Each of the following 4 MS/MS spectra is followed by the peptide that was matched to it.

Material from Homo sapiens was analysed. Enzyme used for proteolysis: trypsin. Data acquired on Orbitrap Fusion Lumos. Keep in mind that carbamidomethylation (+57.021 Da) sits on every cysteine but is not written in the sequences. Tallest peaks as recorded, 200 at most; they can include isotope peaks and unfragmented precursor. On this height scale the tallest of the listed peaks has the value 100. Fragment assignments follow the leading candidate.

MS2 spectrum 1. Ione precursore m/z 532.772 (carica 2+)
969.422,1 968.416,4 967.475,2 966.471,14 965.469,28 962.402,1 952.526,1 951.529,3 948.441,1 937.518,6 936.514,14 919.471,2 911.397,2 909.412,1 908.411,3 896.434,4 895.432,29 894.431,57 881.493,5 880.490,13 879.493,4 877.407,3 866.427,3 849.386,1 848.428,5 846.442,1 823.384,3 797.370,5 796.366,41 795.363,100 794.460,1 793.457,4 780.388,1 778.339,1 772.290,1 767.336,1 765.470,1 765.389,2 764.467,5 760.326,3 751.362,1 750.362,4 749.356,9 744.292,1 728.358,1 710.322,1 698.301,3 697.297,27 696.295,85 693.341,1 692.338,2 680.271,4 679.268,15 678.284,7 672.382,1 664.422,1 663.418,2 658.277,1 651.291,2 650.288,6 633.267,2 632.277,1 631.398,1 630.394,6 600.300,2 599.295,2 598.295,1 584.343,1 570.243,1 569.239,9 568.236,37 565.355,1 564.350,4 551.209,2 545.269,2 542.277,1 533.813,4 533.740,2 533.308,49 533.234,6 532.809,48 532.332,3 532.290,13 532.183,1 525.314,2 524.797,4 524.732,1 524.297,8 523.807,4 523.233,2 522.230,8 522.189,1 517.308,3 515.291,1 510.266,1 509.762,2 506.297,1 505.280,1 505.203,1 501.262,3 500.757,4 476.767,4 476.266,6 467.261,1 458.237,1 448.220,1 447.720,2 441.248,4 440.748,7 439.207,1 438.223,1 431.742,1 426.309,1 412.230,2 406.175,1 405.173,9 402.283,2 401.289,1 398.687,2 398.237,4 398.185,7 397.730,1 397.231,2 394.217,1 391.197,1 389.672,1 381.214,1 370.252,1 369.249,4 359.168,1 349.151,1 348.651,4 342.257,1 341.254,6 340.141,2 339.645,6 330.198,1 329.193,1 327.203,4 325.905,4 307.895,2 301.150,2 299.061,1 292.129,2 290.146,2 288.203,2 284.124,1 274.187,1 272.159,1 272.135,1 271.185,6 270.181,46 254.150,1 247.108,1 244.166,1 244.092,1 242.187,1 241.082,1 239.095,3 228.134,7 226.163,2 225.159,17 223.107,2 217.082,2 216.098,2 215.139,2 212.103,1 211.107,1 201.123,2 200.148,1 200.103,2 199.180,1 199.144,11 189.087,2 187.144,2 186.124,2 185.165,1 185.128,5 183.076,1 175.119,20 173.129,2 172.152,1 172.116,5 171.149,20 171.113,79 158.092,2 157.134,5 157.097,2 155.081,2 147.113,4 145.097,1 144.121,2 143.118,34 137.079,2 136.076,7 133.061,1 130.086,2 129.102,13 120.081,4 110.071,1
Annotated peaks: 175.119 [y1 +R]; 290.146 [y2 +D]; 405.173 [y3 +S(fo)]; 568.236 [y4 +Y]; 696.295 [y5 +Q]; 348.651 [y5++]; 795.363 [y6 +V]; 398.185 [y6++]; 894.431 [y7 +V]; 447.720 [y7++]; 965.469 [y8 +A]; 171.113 [b2 +VA]; 270.181 [b3 +V]; 369.249 [b4 +V]; 158.092 [y1-NH3]; 272.135 [y2-H2O]; 551.209 [y4-NH3]; 678.284 [y5-H2O]; 679.268 [y5-NH3]; 339.645 [y5-H2O++]; 340.141 [y5-NH3++]; 778.339 [y6-NH3]; 389.672 [y6-NH3++]; 877.407 [y7-NH3]; 439.207 [y7-NH3++]; 948.441 [y8-NH3]; 143.118 [a2]; 242.187 [a3]; 341.254 [a4]; 171.149 [internal VV-CO]; 199.144 [internal VV]; 228.134 [internal VQ]; 292.129 [internal QY]; 327.203 [internal VVQ]; 391.197 [internal VQY]; 398.237 [internal AVVQ]; 136.076 [Y immonium]; 137.079 [Y immonium isotope]; 144.121 [a2 isotope]; 172.116 [b2 isotope]; 172.152 [internal VV-CO isotope]; 200.148 [internal VV isotope]; 271.185 [b3 isotope]; 342.257 [a4 isotope]; 349.151 [y5++ isotope]; 370.252 [b4 isotope]; 398.687 [y6++ isotope]; 406.175 [y3 isotope]; 448.220 [y7++ isotope]; 569.239 [y4 isotope]; 570.243 [y4 2nd isotope]; 680.271 [y5-NH3 isotope]; 697.297 [y5 isotope]; 698.301 [y5 2nd isotope]; 796.366 [y6 isotope]; 797.370 [y6 2nd isotope]; 895.432 [y7 isotope]; 896.434 [y7 2nd isotope]; 966.471 [y8 isotope]; 967.475 [y8 2nd isotope]
Ranking:
1. VAVVQYS(fo)DR (90%)
Taxon: Homo sapiens | Order taken from the database: none

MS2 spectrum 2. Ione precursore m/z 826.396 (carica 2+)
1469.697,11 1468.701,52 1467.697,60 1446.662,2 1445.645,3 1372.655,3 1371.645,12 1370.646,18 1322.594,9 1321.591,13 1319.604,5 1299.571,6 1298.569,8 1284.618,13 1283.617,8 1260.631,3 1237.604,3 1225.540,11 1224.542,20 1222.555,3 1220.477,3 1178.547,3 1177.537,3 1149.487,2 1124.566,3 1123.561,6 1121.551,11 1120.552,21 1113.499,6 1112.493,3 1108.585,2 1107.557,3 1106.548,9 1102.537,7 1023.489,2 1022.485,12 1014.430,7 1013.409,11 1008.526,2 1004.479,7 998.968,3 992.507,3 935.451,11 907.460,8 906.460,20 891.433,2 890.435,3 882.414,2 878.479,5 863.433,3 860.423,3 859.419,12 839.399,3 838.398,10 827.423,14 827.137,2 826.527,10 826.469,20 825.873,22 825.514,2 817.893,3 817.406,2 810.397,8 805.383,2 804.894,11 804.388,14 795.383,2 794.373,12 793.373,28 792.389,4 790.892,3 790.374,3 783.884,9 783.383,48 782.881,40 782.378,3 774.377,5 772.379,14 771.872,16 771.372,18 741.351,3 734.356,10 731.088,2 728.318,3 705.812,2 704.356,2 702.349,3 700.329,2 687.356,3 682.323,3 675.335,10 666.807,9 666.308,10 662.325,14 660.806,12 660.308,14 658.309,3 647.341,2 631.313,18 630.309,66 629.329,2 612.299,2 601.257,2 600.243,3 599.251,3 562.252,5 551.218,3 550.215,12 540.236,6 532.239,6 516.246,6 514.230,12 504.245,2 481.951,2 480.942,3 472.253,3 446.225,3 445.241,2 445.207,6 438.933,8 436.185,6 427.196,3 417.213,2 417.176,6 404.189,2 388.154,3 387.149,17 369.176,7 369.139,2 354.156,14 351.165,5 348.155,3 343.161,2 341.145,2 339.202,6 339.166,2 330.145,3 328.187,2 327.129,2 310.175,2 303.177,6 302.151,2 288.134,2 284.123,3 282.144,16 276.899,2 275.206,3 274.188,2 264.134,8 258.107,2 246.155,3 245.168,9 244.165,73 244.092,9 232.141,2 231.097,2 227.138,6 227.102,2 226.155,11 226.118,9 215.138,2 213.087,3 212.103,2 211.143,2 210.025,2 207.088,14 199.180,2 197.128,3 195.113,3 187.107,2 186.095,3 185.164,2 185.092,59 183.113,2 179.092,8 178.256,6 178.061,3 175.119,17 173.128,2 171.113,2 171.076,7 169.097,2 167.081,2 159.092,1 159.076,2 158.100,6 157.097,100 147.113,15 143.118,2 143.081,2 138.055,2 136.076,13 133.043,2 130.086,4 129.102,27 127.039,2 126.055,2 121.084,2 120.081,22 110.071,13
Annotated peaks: 147.113 [y1 +K]; 244.165 [y2 +P]; 446.225 [y4 +SD]; 630.309 [y6 +PS]; 793.373 [y7 +Y]; 906.460 [y8 +L]; 1120.552 [y10 +S(fo)V]; 1283.617 [y11 +Y]; 1370.646 [y12 +S]; 1467.697 [y13 +P]; 734.356 [y13++]; 782.881 [y14++ +P]; 185.092 [b2 +SP]; 282.144 [b3 +P]; 369.176 [b4 +S]; 532.239 [b5 +Y]; 859.419 [b8 +S(fo)VL]; 1022.485 [b9 +Y]; 129.102 [y1-H2O]; 130.086 [y1-NH3]; 226.155 [y2-H2O]; 227.138 [y2-NH3]; 612.299 [y6-H2O]; 1102.537 [y10-H2O]; 167.081 [b2-H2O]; 264.134 [b3-H2O]; 351.165 [b4-H2O]; 514.230 [b5-H2O]; 728.318 [b7-H2O]; 1004.479 [b9-H2O]; 157.097 [a2]; 504.245 [a5]; 195.113 [internal PP]; 213.087 [internal DP]; 310.175 [internal S(fo)VL-H2O]; 328.187 [internal S(fo)VL]; 330.145 [internal PSY-H2O]; 348.155 [internal PSY]; 387.149 [internal PSSD]; 445.207 [internal PPSY]; 562.252 [internal PSYS(fo)V]; 675.335 [internal PSYS(fo)VL]; 136.076 [Y immonium]; 158.100 [a2 isotope]; 186.095 [b2 isotope]; 245.168 [y2 isotope]; 388.154 [internal PSSD isotope]; 631.313 [y6 isotope]; 783.383 [y14++ isotope]; 783.884 [y14++ 2nd isotope]; 794.373 [y7 isotope]; 795.383 [y7 2nd isotope]; 860.423 [b8 isotope]; 907.460 [y8 isotope]; 1023.489 [b9 isotope]; 1121.551 [y10 isotope]; 1371.645 [y12 isotope]; 1372.655 [y12 2nd isotope]; 1468.701 [y13 isotope]; 1469.697 [y13 2nd isotope]
Ranking:
1. SPPSYS(fo)VLYPSSDPK (90%)
Taxon: Homo sapiens | Order taken from the database: S6-V7, P10-S11, S12-D13

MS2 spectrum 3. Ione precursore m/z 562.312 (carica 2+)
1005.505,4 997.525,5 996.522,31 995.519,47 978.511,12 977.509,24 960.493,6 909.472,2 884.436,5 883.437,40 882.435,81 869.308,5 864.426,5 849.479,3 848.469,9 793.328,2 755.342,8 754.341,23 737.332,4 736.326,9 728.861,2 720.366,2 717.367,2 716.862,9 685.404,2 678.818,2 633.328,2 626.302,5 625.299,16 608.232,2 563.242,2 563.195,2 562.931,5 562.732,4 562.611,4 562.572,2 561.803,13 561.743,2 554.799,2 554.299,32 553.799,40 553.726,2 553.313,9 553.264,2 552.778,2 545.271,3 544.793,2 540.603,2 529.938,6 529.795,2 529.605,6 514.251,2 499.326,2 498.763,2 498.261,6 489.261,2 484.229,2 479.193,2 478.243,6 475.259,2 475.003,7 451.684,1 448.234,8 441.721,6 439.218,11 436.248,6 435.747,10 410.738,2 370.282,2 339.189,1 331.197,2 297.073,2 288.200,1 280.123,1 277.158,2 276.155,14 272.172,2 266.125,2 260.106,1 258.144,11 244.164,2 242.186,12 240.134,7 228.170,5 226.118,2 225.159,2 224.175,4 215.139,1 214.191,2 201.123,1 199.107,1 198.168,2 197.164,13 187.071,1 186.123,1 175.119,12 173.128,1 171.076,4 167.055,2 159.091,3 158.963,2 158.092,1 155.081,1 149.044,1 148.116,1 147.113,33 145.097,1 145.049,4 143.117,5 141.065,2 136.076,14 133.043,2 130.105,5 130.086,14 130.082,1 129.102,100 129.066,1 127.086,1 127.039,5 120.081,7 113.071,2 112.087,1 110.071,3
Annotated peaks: 147.113 [y1 +K]; 276.155 [y2 +Q(deam)]; 625.299 [y4 +YW]; 754.341 [y5 +E]; 882.435 [y6 +K]; 441.721 [y6++]; 995.519 [y7 +L]; 498.261 [y7++]; 242.186 [b2 +KL]; 370.282 [b3 +K]; 499.326 [b4 +E]; 848.469 [b6 +YW]; 977.509 [b7 +Q(deam)]; 489.261 [b7++]; 129.102 [y1-H2O]; 130.086 [y1-NH3]; 258.144 [y2-H2O]; 736.326 [y5-H2O]; 864.426 [y6-H2O]; 224.175 [b2-H2O]; 225.159 [b2-NH3]; 214.191 [a2]; 553.799 [precursor-NH3++]; 479.193 [internal EYW]; 608.232 [internal EYWQ(deam)]; 136.076 [Y immonium]; 159.091 [W immonium]; 130.105 [y1-H2O isotope]; 148.116 [y1 isotope]; 277.158 [y2 isotope]; 498.763 [y7++ isotope]; 554.299 [precursor-NH3++ isotope]; 554.799 [precursor-NH3++ 2nd isotope]; 626.302 [y4 isotope]; 737.332 [y5-H2O isotope]; 755.342 [y5 isotope]; 849.479 [b6 isotope]; 883.437 [y6 isotope]; 884.436 [y6 2nd isotope]; 978.511 [b7 isotope]; 996.522 [y7 isotope]; 997.525 [y7 2nd isotope]
Ranking:
1. KLKEYWQ(deam)K (85%)
2. KLKEWYQ(deam)K (10%)
Order taken from the database: Y5-W6

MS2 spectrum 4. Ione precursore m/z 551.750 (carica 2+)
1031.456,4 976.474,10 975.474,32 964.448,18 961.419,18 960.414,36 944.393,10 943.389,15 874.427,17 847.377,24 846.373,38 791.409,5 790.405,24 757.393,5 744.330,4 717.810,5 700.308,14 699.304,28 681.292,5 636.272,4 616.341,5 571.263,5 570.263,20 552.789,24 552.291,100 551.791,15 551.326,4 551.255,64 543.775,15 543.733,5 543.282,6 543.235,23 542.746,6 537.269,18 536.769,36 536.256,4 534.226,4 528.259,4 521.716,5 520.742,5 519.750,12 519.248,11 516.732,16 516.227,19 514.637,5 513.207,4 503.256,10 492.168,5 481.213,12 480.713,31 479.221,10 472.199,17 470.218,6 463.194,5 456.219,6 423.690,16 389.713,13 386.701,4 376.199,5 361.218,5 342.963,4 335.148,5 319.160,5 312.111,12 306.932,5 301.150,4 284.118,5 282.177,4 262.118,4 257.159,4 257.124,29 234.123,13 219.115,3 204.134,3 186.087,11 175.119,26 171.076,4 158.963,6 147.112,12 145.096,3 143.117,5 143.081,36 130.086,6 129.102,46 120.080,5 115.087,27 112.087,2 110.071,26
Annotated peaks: 147.112 [y1 +K]; 204.134 [y2 +G]; 319.160 [y3 +S(fo)]; 456.219 [y4 +H]; 570.263 [y5 +N]; 699.304 [y6 +E]; 846.373 [y7 +F]; 423.690 [y7++]; 960.414 [y8 +N]; 480.713 [y8++]; 1031.456 [y9 +A]; 516.227 [y9++]; 143.081 [b2 +AA]; 257.124 [b3 +N]; 129.102 [y1-H2O]; 130.086 [y1-NH3]; 301.150 [y3-H2O]; 681.292 [y6-H2O]; 943.389 [y8-NH3]; 472.199 [y8-NH3++]; 115.087 [a2]; 542.746 [precursor-H2O++]; 543.235 [precursor-NH3++]; 186.087 [internal AN]; 234.123 [internal NF-CO]; 262.118 [internal NF]; 110.071 [H immonium]; 120.080 [F immonium]; 481.213 [y8++ isotope]; 516.732 [y9++ isotope]; 543.733 [precursor-NH3++ isotope]; 571.263 [y5 isotope]; 700.308 [y6 isotope]; 847.377 [y7 isotope]; 944.393 [y8-NH3 isotope]; 961.419 [y8 isotope]
Ranking:
1. AANFENHS(fo)GK (90%)
Taxon: Homo sapiens | Order taken from the database: none